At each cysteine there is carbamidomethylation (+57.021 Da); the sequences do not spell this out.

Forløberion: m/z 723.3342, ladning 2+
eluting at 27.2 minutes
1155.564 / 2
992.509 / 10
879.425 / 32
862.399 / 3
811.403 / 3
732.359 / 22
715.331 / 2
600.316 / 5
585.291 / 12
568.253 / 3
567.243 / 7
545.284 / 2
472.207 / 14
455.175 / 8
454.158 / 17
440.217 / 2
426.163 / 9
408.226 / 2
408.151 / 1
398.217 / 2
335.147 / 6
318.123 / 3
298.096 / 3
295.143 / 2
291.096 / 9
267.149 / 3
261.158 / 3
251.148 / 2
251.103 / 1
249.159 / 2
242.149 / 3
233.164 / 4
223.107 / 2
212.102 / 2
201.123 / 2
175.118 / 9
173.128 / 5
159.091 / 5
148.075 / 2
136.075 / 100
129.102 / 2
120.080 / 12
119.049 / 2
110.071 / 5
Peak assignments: 175.118 y1, 335.147 y2, 472.207 y3, 585.291 y4, 732.359 y5, 879.425 y6, 440.217 y6++, 992.509 y7, 1155.564 y8, 291.096 b2, 454.158 b3, 567.243 b4, 318.123 y2-NH3, 715.331 y5-NH3, 862.399 y6-NH3, 148.075 a1, 426.163 a3, 233.164 LF-CO internal, 251.148 IH internal, 261.158 LF internal, 267.149 FF-CO internal, 295.143 FF internal, 298.096 HC internal, 398.217 FIH internal, 408.226 LFF internal, 545.284 FFIH internal, 110.071 H immonium, 120.080 F immonium, 136.075 Y immonium
Candidate peptides:
1) [Formyl]-FDYLFFIHCR | 0.90
Mass error: -4.1 ppm; Measured neutral mass: 1444.654 Da

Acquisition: Sample origin: Mus musculus. The sample was digested using trypsin. MS2 spectra: HCD, acquired on Q Exactive HF.